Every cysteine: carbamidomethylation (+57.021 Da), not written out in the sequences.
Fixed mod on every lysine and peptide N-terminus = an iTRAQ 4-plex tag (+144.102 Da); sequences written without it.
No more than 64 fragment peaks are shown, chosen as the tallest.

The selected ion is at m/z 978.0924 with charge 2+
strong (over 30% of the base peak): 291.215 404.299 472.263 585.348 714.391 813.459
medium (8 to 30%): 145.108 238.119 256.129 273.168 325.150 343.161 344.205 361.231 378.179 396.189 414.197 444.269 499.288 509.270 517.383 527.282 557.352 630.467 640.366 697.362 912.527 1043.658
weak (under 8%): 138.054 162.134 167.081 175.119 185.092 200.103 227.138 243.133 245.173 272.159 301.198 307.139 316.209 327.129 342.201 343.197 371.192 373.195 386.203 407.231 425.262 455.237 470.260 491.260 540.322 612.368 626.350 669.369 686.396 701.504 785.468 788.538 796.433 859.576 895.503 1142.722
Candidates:
1. QAQIEVVPSASALIIK (confidence 0.99)
Error: -0.2 ppm | Explained intensity: 85% | Backbone bonds with an ion: 14 of 15 | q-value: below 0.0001 | Organism: Mus musculus
Peak identities:
intact tag 145.11
internal-PS-H2O 167.08
internal-PS 185.09
internal-AQ 200.10
internal-PSA-H2O 238.12
internal-IE 243.13
a_1 245.17
internal-PSA 256.13
internal-SAL 272.16
b_1 273.17
y_1 291.22
a_2 316.21
internal-IEV 342.20
internal-PSAS 343.16
internal-ASAL 343.20
b_2 344.21
internal-QIE 371.19
y_2 404.30
internal-PSASA 414.20
a_3 444.27
b_3-NH3 455.24
internal-QIEV 470.26
b_3 472.26
y_3 517.38
internal-PSASAL 527.28
a_4 557.35
b_4 585.35
y_4 630.47
a_5 686.40
b_5-NH3 697.36
y_5 701.50
b_5 714.39
a_6 785.47
y_6 788.54
b_6-NH3 796.43
b_6 813.46
y_7 859.58
b_7-NH3 895.50
b_7 912.53
y_9 1043.66
y_10 1142.72

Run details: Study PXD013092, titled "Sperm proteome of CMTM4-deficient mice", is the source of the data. Source organism: Mus musculus. The protease here was trypsin. What were the spectra measured on? Q Exactive.